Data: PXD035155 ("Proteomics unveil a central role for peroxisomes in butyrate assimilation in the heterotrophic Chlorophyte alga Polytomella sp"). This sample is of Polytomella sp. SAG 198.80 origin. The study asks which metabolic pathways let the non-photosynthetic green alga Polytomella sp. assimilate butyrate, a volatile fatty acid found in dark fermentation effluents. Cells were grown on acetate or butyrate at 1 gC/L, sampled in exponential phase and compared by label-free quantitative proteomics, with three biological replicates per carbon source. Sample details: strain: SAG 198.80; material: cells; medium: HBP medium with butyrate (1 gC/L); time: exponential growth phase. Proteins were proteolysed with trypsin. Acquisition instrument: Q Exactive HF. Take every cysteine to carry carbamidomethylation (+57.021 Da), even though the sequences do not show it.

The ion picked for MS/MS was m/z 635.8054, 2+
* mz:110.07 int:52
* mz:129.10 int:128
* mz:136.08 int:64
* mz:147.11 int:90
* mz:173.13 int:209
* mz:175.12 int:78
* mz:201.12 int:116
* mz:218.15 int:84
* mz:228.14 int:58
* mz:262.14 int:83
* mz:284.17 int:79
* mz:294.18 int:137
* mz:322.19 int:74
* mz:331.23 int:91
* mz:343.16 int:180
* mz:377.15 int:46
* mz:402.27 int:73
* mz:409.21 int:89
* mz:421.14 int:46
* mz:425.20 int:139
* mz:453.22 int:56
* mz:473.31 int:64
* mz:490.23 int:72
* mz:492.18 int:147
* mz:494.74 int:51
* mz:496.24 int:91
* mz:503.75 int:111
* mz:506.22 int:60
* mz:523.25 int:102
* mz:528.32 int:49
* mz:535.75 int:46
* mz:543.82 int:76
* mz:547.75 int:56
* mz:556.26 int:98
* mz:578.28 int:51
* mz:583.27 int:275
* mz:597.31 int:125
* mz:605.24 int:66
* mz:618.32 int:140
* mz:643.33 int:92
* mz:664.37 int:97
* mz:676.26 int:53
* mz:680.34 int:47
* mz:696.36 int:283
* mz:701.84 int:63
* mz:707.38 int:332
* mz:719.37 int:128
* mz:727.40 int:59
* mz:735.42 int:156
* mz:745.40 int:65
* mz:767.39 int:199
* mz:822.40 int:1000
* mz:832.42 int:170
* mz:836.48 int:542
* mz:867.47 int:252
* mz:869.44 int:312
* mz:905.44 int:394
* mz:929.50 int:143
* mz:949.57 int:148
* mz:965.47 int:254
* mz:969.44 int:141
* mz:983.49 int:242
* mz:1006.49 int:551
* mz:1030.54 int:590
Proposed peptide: SLTM[Oxidation]DAM[Dioxidation]AALAK
Confidence: good, 90%
Calculated mass: 1269.5945 Da; Mass error: +1.4 ppm; Cleavages seen: 9 of 11; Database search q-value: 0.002; Precursor neutral mass: 1269.596 Da; Order not fixed by the main ion series: S1-L2, A6-M7
Assigned peaks:
* 147.11 = y1
* 218.15 = y2
* 331.23 = y3
* 402.27 = y4
* 473.31 = y5
* 707.38 = y7
* 822.40 = y8
* 969.44 = y9
* 535.75 = y10(2+)
* 201.12 = b2
* 129.10 = y1-18
* 905.44 = y9-64
* 1006.49 = y10-64
* 503.75 = y10-64(2+)
* 173.13 = a2
* 377.15 = internal AM[Dioxidation]AA
* 421.14 = internal DAM[Dioxidation]A